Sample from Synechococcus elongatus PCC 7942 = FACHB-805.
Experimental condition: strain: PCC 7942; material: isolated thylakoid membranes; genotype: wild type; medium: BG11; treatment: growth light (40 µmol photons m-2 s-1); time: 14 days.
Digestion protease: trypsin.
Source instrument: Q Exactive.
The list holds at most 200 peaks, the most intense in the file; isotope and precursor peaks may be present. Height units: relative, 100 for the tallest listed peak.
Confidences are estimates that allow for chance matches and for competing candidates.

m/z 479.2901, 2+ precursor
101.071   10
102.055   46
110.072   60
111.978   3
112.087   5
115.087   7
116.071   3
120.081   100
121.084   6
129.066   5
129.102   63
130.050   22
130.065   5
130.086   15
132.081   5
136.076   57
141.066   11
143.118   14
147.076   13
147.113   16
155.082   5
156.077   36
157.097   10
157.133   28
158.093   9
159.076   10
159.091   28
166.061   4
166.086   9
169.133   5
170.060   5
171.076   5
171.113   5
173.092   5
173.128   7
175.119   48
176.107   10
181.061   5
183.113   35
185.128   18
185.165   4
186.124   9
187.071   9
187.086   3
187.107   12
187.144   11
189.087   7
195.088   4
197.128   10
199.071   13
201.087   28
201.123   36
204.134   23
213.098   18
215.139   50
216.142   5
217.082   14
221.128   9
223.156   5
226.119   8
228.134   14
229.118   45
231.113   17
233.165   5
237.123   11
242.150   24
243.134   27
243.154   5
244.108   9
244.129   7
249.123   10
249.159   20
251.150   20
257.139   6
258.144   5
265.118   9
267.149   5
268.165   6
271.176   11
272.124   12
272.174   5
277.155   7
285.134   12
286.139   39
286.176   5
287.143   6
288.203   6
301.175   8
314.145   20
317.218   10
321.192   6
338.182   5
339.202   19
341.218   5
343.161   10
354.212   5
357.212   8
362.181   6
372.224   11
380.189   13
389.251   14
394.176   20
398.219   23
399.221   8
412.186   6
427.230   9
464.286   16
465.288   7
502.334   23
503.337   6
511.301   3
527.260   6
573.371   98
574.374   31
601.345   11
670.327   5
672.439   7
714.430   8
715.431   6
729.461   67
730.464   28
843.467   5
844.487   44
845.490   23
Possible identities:
#1 LDGVAITLR, 0.99
Chemical formula: C42H76N12O13 | Monoisotopic mass: 956.5655 Da | Precursor mass error: +0.2 ppm | Explained intensity: 31% | Source protein: Twitching motility protein (Synpcc7942_0847, Q31PZ1) | Location: 93-101 | Measured neutral mass: 956.566 Da | Order not shown by the fragments: none
Ion assignments: 112.09 = imm R-17; 158.09 = y1-17; 175.12 = y1; 201.12 = a2; 228.13 = GVA internal; 229.12 = b2; 268.17 = AIT-18 internal; 271.18 = y2-17; 272.12 = DGV internal; 286.14 = b3; 286.18 = AIT internal; 287.14 = b3 isotope; 288.20 = y2; 341.22 = GVAI internal; 343.16 = DGVA internal; 372.22 = y3-17; 389.25 = y3; 502.33 = y4; 503.34 = y4 isotope; 573.37 = y5; 574.37 = y5 isotope; 672.44 = y6; 729.46 = y7; 730.46 = y7 isotope; 844.49 = y8; 845.49 = y8 isotope